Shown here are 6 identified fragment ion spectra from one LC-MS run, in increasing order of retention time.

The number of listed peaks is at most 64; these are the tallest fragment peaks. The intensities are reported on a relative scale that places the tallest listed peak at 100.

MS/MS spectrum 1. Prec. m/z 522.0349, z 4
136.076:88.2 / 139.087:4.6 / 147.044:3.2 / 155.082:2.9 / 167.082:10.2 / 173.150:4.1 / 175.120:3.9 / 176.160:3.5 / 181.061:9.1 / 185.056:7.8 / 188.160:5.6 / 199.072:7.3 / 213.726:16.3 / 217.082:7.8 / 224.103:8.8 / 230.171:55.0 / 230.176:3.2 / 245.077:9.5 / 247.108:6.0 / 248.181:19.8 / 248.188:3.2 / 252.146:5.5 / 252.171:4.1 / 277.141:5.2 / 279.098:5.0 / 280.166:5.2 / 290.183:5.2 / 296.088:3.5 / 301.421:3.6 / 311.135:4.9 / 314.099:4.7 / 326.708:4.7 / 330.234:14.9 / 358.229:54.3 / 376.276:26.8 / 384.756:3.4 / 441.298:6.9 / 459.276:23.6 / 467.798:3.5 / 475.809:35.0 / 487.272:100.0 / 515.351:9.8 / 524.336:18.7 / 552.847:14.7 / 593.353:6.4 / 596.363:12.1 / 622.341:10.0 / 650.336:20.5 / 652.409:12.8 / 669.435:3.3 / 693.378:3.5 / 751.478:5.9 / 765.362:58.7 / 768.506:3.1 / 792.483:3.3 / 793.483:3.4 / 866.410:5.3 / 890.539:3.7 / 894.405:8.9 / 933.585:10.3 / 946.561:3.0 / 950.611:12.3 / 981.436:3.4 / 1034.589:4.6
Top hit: [TMT6plex]-QEYDESGPS[Dehydrated]IVHRK[TMT6plex], 90%
Annotation: 136.076 (Imm-Y), 139.087 (int(PS[Dehydrated]-CO)), 155.082 (int(GP)), 167.082 (int(PS[Dehydrated])), 199.072 (int(ES-H2O)), 217.082 (int(ES)), 224.103 (int(GPS[Dehydrated])), 230.171 (cleaved tag), 245.077 (int(DE)), 279.098 (int(YD)), 280.166 (int(PS[Dehydrated]I)), 311.135 (int(SGPS[Dehydrated])), 326.708 (y3-NH3++), 330.234 (a1), 358.229 (b1), 376.276 (y1), 384.756 (y4++), 441.298 (y5++), 459.276 (a2), 475.809 (y6++), 487.272 (b2), 515.351 (y2-NH3), 524.336 (y7++), 552.847 (y8++), 596.363 (y9++), 622.341 (a3), 650.336 (b3), 652.409 (y3-NH3), 669.435 (y3), 751.478 (y4-NH3), 765.362 (b4), 768.506 (y4), 866.410 (a5), 894.405 (b5), 933.585 (y6-NH3), 950.611 (y6), 981.436 (b6)

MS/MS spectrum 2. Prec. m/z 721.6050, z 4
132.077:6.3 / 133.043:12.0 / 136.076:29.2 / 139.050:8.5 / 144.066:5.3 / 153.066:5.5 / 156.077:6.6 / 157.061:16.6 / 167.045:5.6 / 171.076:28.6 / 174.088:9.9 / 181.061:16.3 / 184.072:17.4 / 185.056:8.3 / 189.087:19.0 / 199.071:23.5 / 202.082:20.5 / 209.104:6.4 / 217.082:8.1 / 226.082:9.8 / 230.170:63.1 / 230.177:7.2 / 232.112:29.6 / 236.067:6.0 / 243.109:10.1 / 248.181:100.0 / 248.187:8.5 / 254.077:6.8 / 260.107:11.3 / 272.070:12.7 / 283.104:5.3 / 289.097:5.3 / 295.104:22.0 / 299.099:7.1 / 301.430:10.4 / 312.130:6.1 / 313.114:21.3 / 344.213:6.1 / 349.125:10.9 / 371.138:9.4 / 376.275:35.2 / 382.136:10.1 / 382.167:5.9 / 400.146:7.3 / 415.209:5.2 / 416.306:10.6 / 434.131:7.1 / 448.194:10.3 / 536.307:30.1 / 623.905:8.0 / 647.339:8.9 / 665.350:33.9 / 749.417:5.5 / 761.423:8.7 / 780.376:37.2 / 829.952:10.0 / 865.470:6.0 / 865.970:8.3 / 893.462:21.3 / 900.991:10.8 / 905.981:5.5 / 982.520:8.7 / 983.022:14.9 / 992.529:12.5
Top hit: [TMT6plex]-ESNSNQC[Carbamidomethyl]VYAAHNSVVIDEC[Carbamidomethyl]K[TMT6plex] picked at isotope +1, 85%
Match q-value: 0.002
Annotation: 133.043 (Imm-C(cam)), 136.076 (Imm-Y), 230.170 (cleaved tag), 376.275 (y1), 536.307 (y2), 647.339 (y3-H2O), 665.350 (y3), 780.376 (y4), 893.462 (y5), 992.529 (y6)

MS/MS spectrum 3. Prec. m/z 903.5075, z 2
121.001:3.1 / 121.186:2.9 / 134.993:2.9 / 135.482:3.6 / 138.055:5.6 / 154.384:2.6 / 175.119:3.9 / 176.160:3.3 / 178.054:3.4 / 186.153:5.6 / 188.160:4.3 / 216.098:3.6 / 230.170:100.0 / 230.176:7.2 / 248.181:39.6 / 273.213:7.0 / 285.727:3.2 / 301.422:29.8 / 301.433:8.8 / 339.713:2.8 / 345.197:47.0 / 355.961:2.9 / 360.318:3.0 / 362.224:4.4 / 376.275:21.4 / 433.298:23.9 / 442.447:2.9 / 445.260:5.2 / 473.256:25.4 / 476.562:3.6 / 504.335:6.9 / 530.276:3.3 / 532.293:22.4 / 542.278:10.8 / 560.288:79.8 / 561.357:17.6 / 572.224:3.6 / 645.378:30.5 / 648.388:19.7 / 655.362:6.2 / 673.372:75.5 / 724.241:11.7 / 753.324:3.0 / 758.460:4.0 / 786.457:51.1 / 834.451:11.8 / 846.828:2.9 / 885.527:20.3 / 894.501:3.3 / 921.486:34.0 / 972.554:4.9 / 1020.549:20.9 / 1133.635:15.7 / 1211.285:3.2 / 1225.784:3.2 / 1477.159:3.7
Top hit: [TMT6plex]-N[Deamidated]QSIIVSGESGAGK[TMT6plex], 98%
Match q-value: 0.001
Annotation: 216.098 (int(QS)), 230.170 (cleaved tag), 345.197 (b1), 376.275 (y1), 433.298 (y2), 445.260 (a2), 473.256 (b2), 504.335 (y3), 532.293 (a3), 542.278 (b3-H2O), 560.288 (b3), 561.357 (y4), 645.378 (a4), 648.388 (y5), 655.362 (b4-H2O), 673.372 (b4), 758.460 (a5), 786.457 (b5), 834.451 (y7), 885.527 (b6), 894.501 (parent-H2O++), 921.486 (y8), 972.554 (b7), 1020.549 (y9), 1133.635 (y10)

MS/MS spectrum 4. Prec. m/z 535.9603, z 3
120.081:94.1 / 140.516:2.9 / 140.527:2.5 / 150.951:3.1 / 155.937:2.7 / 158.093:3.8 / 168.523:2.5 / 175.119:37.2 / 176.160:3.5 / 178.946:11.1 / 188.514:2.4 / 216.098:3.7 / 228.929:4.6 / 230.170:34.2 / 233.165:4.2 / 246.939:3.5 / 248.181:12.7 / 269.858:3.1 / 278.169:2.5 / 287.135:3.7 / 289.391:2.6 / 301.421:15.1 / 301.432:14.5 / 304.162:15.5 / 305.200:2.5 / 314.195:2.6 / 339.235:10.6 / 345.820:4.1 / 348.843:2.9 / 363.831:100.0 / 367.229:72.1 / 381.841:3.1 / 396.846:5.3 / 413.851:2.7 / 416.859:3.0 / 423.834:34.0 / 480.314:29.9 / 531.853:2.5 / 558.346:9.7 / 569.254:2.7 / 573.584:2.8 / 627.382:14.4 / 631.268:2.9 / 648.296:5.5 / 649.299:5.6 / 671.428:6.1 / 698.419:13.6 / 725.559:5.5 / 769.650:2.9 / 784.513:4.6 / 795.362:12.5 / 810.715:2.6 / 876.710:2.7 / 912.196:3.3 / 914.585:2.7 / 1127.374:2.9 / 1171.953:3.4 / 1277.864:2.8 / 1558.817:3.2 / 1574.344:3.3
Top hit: [TMT6plex]-HIFALFNTEQ[Deamidated]R, 99%
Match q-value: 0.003; From protein: Dynamin-1 (Dnm1, P39053); Location: 584-594
Annotation: 120.081 (Imm-F), 158.093 (y1-NH3), 175.119 (y1), 216.098 (int(NT)), 230.170 (cleaved tag), 287.135 (y2-NH3), 304.162 (y2), 314.195 (b3++), 339.235 (a1), 367.229 (b1), 480.314 (b2), 627.382 (b3), 631.268 (y5-NH3), 648.296 (y5), 698.419 (b4), 795.362 (y6)

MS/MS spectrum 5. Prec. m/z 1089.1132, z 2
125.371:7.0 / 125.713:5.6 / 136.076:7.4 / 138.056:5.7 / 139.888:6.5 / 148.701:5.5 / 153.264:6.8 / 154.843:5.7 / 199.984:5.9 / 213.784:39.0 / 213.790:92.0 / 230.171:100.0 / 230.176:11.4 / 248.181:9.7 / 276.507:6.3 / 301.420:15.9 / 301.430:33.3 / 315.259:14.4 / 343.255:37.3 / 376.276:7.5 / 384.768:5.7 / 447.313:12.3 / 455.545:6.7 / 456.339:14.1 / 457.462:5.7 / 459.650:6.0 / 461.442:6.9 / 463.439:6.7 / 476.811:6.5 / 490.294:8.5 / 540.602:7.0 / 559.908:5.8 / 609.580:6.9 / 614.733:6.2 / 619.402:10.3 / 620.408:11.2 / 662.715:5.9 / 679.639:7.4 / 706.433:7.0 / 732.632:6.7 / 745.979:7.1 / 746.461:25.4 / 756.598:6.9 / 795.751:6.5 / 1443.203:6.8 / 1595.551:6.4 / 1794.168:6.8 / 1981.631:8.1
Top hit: [TMT6plex]-ILYSYGYGANVPTTAK[TMT6plex] picked at isotope +1, 90%
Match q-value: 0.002; From protein: Progesterone immunomodulatory binding factor 1 (Pibf1, E9Q6K3); Location: 556-571
Annotation: 136.076 (Imm-Y), 230.171 (cleaved tag), 315.259 (a1), 343.255 (b1), 376.276 (y1), 447.313 (y2), 456.339 (b2), 619.402 (b3), 620.408 (b3 iso1), 706.433 (b4), 746.461 (y5)

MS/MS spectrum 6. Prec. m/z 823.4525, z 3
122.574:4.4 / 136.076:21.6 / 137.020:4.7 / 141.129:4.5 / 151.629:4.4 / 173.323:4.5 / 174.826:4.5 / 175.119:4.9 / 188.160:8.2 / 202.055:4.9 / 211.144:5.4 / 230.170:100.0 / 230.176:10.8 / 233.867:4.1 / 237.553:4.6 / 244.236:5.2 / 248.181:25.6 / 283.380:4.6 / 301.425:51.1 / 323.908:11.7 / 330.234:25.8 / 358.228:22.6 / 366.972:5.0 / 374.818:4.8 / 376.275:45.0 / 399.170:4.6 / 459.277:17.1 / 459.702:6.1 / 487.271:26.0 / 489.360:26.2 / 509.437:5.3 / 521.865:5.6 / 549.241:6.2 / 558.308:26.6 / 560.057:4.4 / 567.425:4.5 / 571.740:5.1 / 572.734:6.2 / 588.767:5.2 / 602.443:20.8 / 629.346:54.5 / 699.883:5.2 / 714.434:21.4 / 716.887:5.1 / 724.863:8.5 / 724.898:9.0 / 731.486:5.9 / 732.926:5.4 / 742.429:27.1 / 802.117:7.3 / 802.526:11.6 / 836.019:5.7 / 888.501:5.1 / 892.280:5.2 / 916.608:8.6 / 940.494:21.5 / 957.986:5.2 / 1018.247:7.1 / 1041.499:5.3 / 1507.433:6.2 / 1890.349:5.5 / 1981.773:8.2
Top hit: [TMT6plex]-QEAAIM[Oxidation]DYNRDIAEIIK[TMT6plex] picked at isotope +1, 95%
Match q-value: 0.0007; From protein: Laminin subunit gamma-1 (Lamc1, P02468); Location: 1566-1582
Annotation: 136.076 (Imm-Y), 230.170 (cleaved tag), 330.234 (a1), 358.228 (b1), 376.275 (y1), 459.277 (a2), 487.271 (b2), 489.360 (y2), 549.241 (int(DYNR)), 558.308 (b3), 602.443 (y3), 629.346 (b4), 714.434 (a5), 731.486 (y4), 742.429 (b5), 802.526 (y5), 940.494 (b7-CH4SO)

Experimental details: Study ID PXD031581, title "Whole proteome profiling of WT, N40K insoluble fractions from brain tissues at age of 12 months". This one is from Mus musculus. Insoluble proteome of hippocampus from 12-month-old wild-type and N40K transgenic mice (splicing-related Alzheimer's disease model) was profiled to find protein changes in insoluble fractions. Samples were TMT-multiplexed and fractionated by basic pH reverse-phase chromatography before LC-MS/MS. Proteolysis: trypsin. Spectra were acquired by HCD fragmentation; the instrument was Q Exactive HF.